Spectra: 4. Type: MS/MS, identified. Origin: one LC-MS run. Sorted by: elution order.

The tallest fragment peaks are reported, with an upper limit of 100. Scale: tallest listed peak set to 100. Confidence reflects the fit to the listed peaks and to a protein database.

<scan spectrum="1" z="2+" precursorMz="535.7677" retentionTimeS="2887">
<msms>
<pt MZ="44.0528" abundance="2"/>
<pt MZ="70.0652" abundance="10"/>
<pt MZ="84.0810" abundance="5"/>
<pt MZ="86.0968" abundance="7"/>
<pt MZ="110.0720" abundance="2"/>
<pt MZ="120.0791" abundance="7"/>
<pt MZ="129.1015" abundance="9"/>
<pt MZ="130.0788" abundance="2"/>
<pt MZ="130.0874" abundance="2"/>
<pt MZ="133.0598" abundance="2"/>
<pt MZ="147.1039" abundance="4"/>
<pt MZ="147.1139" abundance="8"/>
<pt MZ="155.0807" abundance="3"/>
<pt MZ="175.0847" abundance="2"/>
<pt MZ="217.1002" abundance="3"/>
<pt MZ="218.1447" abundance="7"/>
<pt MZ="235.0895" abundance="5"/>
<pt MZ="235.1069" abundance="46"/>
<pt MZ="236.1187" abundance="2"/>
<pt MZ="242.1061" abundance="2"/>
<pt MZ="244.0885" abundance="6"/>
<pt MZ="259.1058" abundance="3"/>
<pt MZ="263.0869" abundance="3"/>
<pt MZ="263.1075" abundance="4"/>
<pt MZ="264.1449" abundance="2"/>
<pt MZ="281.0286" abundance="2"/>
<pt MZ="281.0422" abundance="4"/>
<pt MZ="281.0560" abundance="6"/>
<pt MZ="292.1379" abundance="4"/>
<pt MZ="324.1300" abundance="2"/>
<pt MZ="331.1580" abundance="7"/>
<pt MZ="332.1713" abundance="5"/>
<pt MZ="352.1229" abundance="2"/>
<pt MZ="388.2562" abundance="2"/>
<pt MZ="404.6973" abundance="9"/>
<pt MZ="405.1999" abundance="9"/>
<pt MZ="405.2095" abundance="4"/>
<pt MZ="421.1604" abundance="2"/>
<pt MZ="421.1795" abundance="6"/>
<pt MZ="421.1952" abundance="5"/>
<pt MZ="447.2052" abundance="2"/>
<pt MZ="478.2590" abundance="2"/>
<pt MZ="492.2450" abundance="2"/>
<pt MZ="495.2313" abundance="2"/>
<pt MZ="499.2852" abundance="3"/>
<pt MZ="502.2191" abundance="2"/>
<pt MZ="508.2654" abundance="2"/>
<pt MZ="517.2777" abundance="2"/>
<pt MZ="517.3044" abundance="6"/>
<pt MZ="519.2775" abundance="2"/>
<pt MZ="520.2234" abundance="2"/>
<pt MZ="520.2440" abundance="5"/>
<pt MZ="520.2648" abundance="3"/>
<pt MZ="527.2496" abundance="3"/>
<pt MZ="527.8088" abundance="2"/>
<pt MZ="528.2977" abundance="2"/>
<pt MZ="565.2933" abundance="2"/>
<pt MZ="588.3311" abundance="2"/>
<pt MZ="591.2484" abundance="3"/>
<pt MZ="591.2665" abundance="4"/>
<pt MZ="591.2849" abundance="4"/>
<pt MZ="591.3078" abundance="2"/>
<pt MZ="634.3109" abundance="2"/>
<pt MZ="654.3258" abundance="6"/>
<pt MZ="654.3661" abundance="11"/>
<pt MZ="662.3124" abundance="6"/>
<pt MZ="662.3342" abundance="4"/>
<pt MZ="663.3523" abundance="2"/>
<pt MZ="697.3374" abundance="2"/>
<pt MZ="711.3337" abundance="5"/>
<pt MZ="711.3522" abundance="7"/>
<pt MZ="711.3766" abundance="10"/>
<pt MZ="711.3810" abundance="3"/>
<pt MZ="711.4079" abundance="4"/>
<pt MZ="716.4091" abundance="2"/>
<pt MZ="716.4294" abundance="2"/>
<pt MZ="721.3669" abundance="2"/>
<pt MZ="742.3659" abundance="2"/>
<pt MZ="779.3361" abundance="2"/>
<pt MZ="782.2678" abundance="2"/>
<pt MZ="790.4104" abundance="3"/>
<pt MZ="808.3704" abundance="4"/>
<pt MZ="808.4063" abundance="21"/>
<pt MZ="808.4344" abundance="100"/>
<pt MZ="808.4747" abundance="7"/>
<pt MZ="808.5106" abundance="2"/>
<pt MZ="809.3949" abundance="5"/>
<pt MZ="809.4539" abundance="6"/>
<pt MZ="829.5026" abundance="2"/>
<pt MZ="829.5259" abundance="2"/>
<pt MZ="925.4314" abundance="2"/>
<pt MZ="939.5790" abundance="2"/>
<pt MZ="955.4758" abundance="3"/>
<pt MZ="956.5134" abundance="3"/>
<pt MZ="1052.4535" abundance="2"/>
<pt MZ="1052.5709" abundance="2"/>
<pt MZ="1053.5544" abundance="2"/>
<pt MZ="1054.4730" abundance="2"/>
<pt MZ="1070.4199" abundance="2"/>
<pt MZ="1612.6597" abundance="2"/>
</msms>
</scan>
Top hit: DFPGHEVAAK [99%]
Intensity explained: 51% | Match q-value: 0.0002 | Order not fixed by the main ion series: V7-A8
Peaks accounted for: 147.1139 y1 +K, 218.1447 y2 +A, 388.2562 y4 +VA, 517.3044 y5 +E, 654.3661 y6 +H, 711.3766 y7 +G, 808.4344 y8 +P, 955.4758 y9 +F, 478.2590 y9^2+, 263.1075 b2 +DF, 129.1015 y1-18, 130.0874 y1-17, 499.2852 y5-18, 790.4104 y8-18, 235.1069 a2, 332.1713 a3, 527.2496 parent-17^2+, 155.0807 int(PG), 292.1379 int(PGH), 324.1300 int(GHE), 421.1795 int(PGHE), 591.2849 int(PGHEVA), 70.0652 Imm-P, 84.0810 Imm-K-17, 110.0720 Imm-H, 120.0791 Imm-F

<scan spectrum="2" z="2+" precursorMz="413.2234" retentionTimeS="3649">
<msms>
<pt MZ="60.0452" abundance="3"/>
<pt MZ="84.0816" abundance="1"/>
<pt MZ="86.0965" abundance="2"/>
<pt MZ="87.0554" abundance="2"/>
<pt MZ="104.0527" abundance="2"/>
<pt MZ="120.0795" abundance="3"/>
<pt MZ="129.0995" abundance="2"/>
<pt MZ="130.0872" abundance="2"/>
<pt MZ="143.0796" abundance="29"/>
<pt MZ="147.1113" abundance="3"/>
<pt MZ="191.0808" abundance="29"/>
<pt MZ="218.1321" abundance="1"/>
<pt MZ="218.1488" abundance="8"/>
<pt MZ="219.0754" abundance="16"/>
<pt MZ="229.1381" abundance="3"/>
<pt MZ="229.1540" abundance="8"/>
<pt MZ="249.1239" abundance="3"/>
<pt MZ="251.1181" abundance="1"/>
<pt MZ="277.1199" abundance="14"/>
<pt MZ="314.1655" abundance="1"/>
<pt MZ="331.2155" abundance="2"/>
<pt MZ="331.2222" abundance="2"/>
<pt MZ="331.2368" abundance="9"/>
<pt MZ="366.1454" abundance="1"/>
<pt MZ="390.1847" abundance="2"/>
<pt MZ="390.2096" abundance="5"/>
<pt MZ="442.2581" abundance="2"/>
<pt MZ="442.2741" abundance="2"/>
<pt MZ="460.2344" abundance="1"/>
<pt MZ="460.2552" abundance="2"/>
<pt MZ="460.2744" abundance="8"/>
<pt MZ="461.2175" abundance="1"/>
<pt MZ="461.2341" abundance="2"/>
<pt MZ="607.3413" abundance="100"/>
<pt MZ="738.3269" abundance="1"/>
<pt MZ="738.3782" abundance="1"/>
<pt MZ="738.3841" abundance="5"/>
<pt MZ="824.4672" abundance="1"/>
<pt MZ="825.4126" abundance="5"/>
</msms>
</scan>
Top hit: SMLYIAK [99%]
Intensity explained: 27% | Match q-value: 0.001 | Order not fixed by the main ion series: S1-M2, L3-Y4
Peaks accounted for: 147.1113 y1 +K, 218.1488 y2 +A, 331.2368 y3 +I, 219.0754 b2 +SM, 129.0995 y1-18, 130.0872 y1-17, 314.1655 b3-18, 60.0452 a1, 191.0808 a2, 84.0816 Imm-K-17, 86.0965 Imm-L/I, 104.0527 Imm-M

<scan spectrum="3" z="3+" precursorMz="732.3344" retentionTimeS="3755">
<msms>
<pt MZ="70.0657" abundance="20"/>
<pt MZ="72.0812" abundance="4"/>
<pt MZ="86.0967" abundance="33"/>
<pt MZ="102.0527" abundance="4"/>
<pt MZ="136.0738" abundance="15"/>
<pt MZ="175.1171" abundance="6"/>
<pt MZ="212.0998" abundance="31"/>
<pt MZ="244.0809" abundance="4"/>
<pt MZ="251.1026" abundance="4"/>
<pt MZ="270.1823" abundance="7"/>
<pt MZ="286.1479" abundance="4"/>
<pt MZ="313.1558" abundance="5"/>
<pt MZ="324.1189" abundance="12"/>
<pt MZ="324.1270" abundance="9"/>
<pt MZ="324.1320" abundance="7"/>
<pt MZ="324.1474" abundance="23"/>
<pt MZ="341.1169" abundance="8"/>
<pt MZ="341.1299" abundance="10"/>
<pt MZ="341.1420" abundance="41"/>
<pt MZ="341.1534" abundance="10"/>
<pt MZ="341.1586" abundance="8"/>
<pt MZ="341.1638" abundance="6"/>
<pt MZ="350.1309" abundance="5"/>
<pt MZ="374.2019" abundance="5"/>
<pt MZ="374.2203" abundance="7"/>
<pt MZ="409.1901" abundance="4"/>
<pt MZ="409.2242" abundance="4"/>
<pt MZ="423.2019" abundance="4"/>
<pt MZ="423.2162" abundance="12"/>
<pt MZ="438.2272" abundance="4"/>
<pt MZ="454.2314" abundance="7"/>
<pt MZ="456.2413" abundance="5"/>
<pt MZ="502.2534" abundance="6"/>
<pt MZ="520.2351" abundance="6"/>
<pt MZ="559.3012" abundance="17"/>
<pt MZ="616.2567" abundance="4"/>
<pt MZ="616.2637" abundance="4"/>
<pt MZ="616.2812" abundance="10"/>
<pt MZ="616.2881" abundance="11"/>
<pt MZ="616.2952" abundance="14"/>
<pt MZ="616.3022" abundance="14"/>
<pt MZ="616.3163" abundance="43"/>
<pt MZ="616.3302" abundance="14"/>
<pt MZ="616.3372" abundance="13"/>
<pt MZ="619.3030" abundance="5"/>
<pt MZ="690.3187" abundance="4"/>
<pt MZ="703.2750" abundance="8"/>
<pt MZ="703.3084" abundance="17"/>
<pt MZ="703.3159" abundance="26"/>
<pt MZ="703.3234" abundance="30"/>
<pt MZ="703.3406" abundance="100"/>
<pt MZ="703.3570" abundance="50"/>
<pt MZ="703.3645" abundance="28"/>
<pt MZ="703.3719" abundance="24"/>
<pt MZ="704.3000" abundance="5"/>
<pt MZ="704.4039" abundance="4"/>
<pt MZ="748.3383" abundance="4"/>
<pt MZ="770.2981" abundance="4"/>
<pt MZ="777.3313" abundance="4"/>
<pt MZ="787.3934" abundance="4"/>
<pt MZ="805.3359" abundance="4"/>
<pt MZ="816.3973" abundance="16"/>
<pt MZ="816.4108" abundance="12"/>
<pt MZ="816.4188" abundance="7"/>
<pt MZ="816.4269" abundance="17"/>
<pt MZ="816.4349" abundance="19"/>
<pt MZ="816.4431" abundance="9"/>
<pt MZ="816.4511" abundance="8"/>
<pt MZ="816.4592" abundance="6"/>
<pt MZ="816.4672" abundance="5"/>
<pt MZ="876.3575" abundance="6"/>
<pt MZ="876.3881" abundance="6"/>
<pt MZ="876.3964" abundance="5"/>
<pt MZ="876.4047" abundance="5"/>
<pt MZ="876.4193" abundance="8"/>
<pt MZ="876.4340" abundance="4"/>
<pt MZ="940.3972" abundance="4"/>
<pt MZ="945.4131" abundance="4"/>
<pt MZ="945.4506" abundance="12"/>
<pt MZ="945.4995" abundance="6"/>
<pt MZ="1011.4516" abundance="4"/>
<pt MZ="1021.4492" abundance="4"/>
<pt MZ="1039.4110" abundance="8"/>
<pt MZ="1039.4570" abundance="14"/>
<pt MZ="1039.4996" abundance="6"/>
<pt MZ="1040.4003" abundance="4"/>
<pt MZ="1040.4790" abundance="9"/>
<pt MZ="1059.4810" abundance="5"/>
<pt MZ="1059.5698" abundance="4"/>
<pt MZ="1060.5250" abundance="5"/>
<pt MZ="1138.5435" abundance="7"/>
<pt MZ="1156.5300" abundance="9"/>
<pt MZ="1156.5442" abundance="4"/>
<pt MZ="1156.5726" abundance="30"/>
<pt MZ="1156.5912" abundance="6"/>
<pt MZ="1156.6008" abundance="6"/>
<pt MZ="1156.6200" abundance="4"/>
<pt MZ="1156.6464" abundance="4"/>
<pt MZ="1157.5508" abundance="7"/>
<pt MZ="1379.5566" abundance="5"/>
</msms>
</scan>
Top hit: VGLADYGEAYPNELSGGQAQR [99%]
Intensity explained: 41% | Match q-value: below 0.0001 | Order not fixed by the main ion series: V1-L3, A4-D5, G7-E8, A19-Q20
Peaks accounted for: 175.1171 y1 +R, 374.2203 y3 +AQ, 502.2534 y4 +Q, 559.3012 y5 +G, 616.3163 y6 +G, 703.3406 y7 +S, 816.4349 y8 +L, 945.4506 y9 +E, 1059.4810 y10 +N, 1156.5726 y11 +P, 270.1823 b3 +VGL, 456.2413 b5 +AD, 619.3030 b6 +Y, 805.3359 b8 +GE, 876.4047 b9 +A, 1039.4570 b10 +Y, 1379.5566 b13 +PNE, 286.1479 y2-17, 1138.5435 y11-18, 1011.4516 y19-17^2+, 1039.4996 y20-18^2+, 438.2272 b5-18, 787.3934 b8-18, 1021.4492 b10-18, 341.1420 int(PNE), 350.1309 int(ADY), 454.2314 int(PNEL), 70.0657 Imm-P, 72.0812 Imm-V, 86.0967 Imm-L/I, 102.0527 Imm-E, 136.0738 Imm-Y

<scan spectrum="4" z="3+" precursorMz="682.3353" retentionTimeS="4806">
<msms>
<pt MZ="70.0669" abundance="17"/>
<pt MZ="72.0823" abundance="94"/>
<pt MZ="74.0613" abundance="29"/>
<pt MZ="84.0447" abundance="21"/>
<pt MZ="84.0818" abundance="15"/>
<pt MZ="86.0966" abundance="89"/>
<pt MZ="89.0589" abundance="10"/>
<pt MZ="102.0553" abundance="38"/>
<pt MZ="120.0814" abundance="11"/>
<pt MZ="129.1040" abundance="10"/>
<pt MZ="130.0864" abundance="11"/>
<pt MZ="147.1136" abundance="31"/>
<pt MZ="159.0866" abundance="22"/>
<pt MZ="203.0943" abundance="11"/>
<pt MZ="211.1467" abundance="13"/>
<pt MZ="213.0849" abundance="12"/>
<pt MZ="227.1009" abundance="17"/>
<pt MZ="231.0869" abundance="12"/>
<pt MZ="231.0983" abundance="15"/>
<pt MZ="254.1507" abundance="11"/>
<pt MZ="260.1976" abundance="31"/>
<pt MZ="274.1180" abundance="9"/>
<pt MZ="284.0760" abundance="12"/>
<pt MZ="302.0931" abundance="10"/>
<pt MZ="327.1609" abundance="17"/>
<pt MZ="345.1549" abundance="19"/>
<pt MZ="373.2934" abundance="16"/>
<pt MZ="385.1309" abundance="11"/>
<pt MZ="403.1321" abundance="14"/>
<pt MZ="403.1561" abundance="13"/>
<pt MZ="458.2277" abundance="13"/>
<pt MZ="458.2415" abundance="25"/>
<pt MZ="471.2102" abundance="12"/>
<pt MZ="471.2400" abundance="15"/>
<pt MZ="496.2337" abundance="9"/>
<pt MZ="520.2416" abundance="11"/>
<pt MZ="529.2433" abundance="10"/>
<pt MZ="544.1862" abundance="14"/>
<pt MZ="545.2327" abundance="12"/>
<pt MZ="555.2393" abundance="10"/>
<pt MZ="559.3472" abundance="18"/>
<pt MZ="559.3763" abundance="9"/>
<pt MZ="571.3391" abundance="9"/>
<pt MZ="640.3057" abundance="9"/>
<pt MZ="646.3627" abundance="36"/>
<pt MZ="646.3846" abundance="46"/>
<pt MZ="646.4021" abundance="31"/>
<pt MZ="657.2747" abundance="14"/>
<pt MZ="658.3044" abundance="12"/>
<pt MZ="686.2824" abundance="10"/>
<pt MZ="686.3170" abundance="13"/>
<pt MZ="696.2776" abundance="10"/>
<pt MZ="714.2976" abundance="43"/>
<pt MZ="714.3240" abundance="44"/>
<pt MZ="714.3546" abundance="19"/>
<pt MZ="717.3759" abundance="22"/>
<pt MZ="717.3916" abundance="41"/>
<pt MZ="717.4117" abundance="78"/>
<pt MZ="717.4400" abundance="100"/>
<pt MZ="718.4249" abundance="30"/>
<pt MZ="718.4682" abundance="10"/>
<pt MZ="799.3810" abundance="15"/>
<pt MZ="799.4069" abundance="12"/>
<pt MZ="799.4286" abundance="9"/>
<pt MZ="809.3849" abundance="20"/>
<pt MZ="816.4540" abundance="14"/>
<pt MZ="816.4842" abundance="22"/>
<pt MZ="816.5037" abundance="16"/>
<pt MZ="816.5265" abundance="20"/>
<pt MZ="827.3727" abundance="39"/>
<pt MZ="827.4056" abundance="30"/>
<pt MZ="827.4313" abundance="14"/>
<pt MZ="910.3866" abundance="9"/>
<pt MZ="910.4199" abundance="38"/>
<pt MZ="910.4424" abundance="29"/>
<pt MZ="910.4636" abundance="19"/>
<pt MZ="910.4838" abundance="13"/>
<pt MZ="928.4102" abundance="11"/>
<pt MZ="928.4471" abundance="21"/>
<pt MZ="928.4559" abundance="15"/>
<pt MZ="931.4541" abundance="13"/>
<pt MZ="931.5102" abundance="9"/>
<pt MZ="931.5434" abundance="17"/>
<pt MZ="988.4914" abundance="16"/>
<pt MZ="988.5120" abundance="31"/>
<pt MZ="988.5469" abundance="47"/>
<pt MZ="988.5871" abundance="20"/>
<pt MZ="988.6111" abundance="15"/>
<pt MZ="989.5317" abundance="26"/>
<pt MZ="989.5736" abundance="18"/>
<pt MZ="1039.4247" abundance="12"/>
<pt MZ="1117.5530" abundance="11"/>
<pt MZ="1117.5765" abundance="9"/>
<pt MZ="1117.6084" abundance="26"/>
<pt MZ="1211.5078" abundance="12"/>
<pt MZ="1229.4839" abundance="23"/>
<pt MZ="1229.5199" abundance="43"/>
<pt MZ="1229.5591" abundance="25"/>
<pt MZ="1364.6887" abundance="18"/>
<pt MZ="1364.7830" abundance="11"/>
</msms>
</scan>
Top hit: LPEMGEGLTEGDVASWLIK [99%]
Intensity explained: 45% | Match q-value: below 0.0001 | Order not fixed by the main ion series: L1-P2, E3-M4, G5-E6
Peaks accounted for: 147.1136 y1 +K, 74.0613 y1^2+, 260.1976 y2 +I, 373.2934 y3 +L, 559.3472 y4 +W, 646.3846 y5 +S, 717.4400 y6 +A, 816.5037 y7 +V, 931.5102 y8 +D, 988.5469 y9 +G, 1117.5765 y10 +E, 211.1467 b2 +LP, 471.2400 b4 +EM, 657.2747 b6 +GE, 714.3240 b7 +G, 827.4056 b8 +L, 928.4471 b9 +T, 1229.5199 b12 +EGD, 129.1040 y1-18, 130.0864 y1-17, 696.2776 b7-18, 809.3849 b8-18, 910.4424 b9-18, 1211.5078 b12-18, 686.3170 a7, 799.4069 a8, 345.1549 int(ASW), 458.2415 int(ASWL), 70.0669 Imm-P, 72.0823 Imm-V, 84.0447 Imm-E-18, 84.0818 Imm-K-17, 86.0966 Imm-L/I, 102.0553 Imm-E

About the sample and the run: Cells removed by repeated centrifugation and 0.45 µm filtration; vesicles pelleted by ultracentrifugation. Pellets lysed by pressure in n-propanol/ammonium bicarbonate; pressure-cycling trypsin digestion; C18 nano-LC 180 min gradient, TripleTOF 5600 data-dependent MS/MS. Recorded for this sample: organism: Lactobacillus reuteri; strain: ATCC 23272; material: cell pellet; time: 60 h growth; medium: MRS broth, anaerobic. Enzymatic digestion was performed using trypsin. MS/MS acquired on TripleTOF 5600.